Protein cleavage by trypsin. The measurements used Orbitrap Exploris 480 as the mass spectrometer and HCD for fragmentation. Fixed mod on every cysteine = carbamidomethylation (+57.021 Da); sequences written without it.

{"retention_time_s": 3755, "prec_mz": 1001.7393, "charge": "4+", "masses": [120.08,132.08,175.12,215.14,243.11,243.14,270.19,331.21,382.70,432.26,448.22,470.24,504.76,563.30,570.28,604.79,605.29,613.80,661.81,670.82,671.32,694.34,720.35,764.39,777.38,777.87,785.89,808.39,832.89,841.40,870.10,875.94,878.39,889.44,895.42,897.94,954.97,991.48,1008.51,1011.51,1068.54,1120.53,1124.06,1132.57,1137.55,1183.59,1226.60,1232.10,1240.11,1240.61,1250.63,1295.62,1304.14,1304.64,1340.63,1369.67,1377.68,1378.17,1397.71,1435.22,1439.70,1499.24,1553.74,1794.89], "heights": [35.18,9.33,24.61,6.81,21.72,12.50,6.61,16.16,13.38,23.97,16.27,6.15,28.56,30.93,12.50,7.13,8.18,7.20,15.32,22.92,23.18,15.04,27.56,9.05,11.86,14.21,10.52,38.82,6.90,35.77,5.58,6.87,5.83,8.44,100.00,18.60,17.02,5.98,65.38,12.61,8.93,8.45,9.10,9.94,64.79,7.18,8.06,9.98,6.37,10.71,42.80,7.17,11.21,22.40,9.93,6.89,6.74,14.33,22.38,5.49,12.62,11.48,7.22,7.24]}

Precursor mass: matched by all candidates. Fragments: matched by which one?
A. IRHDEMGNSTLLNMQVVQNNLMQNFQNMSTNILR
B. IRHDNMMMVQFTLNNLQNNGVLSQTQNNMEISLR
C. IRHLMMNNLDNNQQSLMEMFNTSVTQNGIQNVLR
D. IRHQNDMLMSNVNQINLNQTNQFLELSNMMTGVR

Option: D; peptide: IRHQNDMLMSNVNQINLNQTNQFLELSNMMTGVR. Matched b and y ions stand at 3 for A, 3 for B, 2 for C and 35 for D.

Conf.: 99%
Marked peaks:
| m/z | ion |
|---|---|
| 895.42 | b7+ |
| 1008.51 | b8+ |
| 1137.55 | y10+ |
| 1250.63 | y11+ |
| 808.39 | y7+ |
| 841.40 | b14++ |
| 120.08 | imm. F |
| 563.30 | y5+ |
| 504.76 | b8++ |
| 720.35 | b12++ |
| 175.12 | y1+ |
| 432.26 | y4+ |
| 671.32 | b11++ isotope |
| 670.82 | b11++ |
| 1304.64 | b22++ isotope |
| 1397.71 | y12+ |
| 243.11 | internal QN |
| 897.94 | b15++ |
| 954.97 | b16++ |
| 448.22 | b7++ |
| 331.21 | y3+ |
| 661.81 | b11-H2O++ |
| 694.34 | y6+ |
| 777.87 | b13++ isotope |
| 382.70 | b6++ |
| 1439.70 | b12+ |
| 1011.51 | b17++ |
| 243.14 | internal LE |
| 570.28 | b9++ |
| 777.38 | b13++ |
| 1304.14 | b22++ |
| 1240.61 | b21++ isotope |
| 1132.57 | b19++ |
| 1340.63 | b11+ |
| 1124.06 | b19-NH3++ |
| 764.39 | b6+ |
| 1068.54 | b18++ |
| 1120.53 | y10-NH3+ |
| 889.44 | b15-NH3++ |
| 605.29 | b10-H2O++ isotope |
| 1226.60 | b10+ |
| 1794.89 | b15+ |
| 1553.74 | b13+ |
| 613.80 | b10++ |
| 1295.62 | b22-NH3++ |
| 604.79 | b10-H2O++ |
| 832.89 | b14-NH3++ |
| 215.14 | internal LE-CO |
| 1377.68 | b23++ |
| 270.19 | b2+ |
| 1240.11 | b21++ |
| 470.24 | internal NQIN |
| 991.48 | b8-NH3+ |
| 878.39 | b7-NH3+ |